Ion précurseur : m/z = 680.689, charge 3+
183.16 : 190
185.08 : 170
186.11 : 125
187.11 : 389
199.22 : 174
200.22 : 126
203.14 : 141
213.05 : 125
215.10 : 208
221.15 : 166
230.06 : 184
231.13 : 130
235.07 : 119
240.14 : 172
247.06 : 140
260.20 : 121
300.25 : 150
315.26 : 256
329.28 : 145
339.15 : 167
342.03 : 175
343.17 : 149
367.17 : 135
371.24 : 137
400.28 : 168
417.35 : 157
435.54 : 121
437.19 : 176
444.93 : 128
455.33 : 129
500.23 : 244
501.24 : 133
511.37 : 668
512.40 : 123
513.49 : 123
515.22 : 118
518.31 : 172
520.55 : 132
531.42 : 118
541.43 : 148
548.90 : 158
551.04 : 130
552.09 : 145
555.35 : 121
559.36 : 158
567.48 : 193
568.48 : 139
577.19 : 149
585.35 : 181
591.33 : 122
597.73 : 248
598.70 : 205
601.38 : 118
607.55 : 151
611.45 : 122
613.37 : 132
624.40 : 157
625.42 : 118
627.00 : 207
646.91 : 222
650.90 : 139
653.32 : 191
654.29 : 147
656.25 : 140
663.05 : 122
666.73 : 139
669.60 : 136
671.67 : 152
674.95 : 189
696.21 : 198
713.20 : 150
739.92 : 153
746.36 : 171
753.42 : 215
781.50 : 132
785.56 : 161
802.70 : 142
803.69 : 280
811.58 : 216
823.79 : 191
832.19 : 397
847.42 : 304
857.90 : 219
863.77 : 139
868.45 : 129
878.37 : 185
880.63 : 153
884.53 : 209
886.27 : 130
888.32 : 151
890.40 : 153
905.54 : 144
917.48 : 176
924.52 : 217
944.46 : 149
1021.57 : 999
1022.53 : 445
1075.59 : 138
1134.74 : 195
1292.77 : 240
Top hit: ETFGTLVSALPIEDEKYK
How sure: 0.99
Modifications: none
Calculated monoisotopic mass: 2039.0463 Da
Explained intensity: 24%
Species: Ruminiclostridium cellulolyticum
Fragment ions:
  1021.57 y8+
  511.37 y8++
  1022.53 y8+ iso1
  832.19 y15++
  803.69 y14++
  1292.77 y11+
  646.91 y11++
  924.52 y7+
  811.58 y6+
  1134.74 y9+
  567.48 y4+
  518.31 b5-H2O+
  905.54 y16++

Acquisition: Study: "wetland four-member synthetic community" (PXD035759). Cell pellets lysed in SDS/DTT buffer at 60 °C, TCA/acetone precipitation, filter-aided sample preparation with Trypsin/LysC digestion; 2D-LC-MS/MS, label-free, on an Orbitrap instrument. Recorded for this sample: organism: Ruminiclostridium cellulolyticum + Desulfovibrio vulgaris + Methanospirillum hungatei + Methanosaeta concilii; strain: H10 + Hildenborough + JF-1 + GP6; material: cells (quad-culture cell pellet); medium: modified VM medium with 10 g/L cellulose. Protein digestion was performed with trypsin. The peptide ions were fragmented by HCD; the mass spectrometer was LTQ Orbitrap Elite. Fragment masses are of low resolution, good to about 0.5 m/z.